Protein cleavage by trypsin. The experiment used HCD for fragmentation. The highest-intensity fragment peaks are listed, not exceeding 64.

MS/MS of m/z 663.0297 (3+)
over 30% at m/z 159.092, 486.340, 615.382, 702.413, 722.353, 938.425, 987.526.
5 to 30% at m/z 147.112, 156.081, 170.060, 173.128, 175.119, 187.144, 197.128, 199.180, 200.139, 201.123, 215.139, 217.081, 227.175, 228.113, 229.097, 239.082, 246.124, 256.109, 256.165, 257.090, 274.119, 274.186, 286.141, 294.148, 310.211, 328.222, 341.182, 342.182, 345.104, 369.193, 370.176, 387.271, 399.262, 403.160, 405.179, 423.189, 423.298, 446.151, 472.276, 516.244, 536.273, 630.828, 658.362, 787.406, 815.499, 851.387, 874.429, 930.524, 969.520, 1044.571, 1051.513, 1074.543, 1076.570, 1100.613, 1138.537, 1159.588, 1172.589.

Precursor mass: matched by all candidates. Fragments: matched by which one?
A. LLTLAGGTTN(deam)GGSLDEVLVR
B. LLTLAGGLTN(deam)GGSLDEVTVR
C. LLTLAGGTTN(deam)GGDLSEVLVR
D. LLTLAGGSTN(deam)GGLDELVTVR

Result: C, LLTLAGGTTN(deam)GGDLSEVLVR.

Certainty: 98%
Peak identities: 175.119 y1, 199.180 a2, 227.175 b2, 274.186 y2, 286.141 internal GDL, 310.211 b3-H2O, 328.222 b3, 345.104 internal N(deam)GGD, 387.271 y3, 399.262 internal LTLA, 423.298 b4-H2O, 486.340 y4, 615.382 y5, 630.828 y12²⁺, 702.413 y6, 815.499 y7, 930.524 y8, 1044.571 y10, 1159.588 y11, 1172.589 b13